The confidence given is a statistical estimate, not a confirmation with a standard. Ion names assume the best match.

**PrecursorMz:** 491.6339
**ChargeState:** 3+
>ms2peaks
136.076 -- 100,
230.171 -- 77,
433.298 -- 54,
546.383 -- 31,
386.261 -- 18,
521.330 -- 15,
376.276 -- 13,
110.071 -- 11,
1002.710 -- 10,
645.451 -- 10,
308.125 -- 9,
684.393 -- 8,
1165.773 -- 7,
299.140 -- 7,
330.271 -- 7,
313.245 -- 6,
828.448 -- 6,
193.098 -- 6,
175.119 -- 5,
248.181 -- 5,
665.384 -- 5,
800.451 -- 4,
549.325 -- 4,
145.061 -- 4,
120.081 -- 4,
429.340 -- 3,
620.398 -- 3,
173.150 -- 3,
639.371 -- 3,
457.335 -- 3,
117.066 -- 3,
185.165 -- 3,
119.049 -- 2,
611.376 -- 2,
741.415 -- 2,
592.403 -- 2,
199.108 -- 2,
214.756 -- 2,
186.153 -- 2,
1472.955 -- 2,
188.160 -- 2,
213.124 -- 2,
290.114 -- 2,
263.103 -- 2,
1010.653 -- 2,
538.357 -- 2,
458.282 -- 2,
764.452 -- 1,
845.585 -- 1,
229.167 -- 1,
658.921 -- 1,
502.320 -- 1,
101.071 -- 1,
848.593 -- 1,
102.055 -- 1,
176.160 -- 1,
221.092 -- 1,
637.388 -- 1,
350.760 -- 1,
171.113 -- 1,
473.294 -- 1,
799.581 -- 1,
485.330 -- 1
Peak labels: a(2) at 117.07 | Y immonium at 136.08 | b(2) at 145.06 | int(LG) at 171.11 | int(GY-CO) at 193.10 | int(GY) at 221.09 | cleaved tag at 230.17 | b(3)-H2O at 290.11 | b(3) at 308.13 | y(1) at 376.28 | int(K[+229.1629]V-CO) at 429.34 | y(2) at 433.30 | int(K[+229.1629]V) at 457.34 | int(YK[+229.1629]) at 521.33 | y(3) at 546.38 | int(YK[+229.1629]V) at 620.40 | y(4) at 645.45 | int(YYK[+229.1629]) at 684.39 | int(GYYK[+229.1629]) at 741.42 | a(5) at 800.45 | b(5) at 828.45 | y(5) at 1002.71 | y(6) at 1165.77
Candidates, best first:
* SGYYK[+229.1629]VLGK[+229.1629], firm, 99%
Modified residues: a TMT 6/10/11-plex tag on K5 and a TMT 6/10/11-plex tag on K9
Monoisotopic mass: 1471.8804 Da
Precursor mass error: -0.4 ppm
Backbone bonds with an ion: 7 of 8
Precursor neutral mass: 1471.880 Da
Order taken from the database: S1-G2

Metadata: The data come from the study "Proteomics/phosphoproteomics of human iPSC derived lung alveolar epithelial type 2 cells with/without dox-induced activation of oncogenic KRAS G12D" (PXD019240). The origin of the sample is Homo sapiens. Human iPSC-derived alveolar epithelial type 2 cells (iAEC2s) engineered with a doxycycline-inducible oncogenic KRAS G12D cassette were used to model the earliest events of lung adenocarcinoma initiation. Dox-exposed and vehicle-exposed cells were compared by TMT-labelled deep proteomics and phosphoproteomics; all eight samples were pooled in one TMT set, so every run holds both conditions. The sample: strain: iPSC line with NKX2-1 GFP and SFTPC tdTomato reporters; material: iPSC-derived alveolar epithelial type 2 cells; genotype: doxycycline-inducible KRAS G12D in AAVS1; extract: whole proteome; tmt mix: doxycycline vs vehicle. Enzymatic digestion was performed using trypsin. Source instrument: Q Exactive HF-X. Peaks come from MaxQuant's processed lists, in which most multiply charged fragments are given as 1+.